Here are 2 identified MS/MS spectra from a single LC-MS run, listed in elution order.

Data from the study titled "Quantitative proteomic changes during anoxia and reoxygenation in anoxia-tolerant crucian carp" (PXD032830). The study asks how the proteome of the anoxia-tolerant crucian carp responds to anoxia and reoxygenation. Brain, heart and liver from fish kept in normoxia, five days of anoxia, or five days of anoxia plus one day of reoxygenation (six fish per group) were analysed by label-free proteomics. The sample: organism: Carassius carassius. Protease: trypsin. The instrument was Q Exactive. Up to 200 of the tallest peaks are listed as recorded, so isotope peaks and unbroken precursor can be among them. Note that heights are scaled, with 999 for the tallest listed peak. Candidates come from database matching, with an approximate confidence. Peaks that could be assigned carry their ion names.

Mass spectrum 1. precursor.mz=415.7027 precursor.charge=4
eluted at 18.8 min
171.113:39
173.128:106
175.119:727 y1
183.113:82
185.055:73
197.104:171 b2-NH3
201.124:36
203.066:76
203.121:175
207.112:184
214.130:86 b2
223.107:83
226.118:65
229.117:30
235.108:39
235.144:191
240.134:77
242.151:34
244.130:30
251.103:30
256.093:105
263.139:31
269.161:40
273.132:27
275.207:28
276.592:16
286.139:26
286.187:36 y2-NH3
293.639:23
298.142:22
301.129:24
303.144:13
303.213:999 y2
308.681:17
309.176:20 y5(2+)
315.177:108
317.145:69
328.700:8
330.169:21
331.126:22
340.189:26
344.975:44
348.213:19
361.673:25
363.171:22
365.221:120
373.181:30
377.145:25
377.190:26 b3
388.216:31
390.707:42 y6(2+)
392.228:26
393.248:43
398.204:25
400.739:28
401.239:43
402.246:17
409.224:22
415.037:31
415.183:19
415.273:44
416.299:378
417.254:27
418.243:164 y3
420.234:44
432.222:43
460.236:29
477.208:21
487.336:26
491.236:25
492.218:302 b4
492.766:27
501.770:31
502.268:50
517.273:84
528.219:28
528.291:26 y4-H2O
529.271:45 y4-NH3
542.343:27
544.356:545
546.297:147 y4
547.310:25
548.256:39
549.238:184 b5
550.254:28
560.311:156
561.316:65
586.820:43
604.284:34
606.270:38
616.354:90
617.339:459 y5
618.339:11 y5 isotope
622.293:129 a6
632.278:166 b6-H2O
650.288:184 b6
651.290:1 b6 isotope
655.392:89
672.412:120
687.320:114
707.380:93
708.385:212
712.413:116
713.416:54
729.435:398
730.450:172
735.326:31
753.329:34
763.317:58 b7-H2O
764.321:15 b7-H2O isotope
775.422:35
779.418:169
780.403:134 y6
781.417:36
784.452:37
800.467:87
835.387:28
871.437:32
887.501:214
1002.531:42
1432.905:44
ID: GRYDGTMVYAQN[+0.9840]KR 0.99
PTMs: deamidation on N12; Monoisotopic mass: 1658.7835 Da; Bond coverage: 11 of 13; Order not shown by the fragments: G1-R2, M7-V8

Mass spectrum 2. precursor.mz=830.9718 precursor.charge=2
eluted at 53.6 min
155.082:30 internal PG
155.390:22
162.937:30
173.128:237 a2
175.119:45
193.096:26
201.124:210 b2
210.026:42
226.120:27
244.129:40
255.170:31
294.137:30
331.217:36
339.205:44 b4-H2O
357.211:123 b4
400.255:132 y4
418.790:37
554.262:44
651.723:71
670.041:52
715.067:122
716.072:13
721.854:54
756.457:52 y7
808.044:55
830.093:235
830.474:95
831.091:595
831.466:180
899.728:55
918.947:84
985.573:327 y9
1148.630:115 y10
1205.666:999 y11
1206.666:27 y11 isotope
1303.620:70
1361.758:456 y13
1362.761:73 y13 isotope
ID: SLVGVGYTQSLRPGVK 0.90
PTMs: none; Monoisotopic mass: 1659.9308 Da; Bond coverage: 8 of 15; Specificity: one end was not made by the enzyme; Order not shown by the fragments: S1-L2, T8-Q9, S10-R12, P13-K16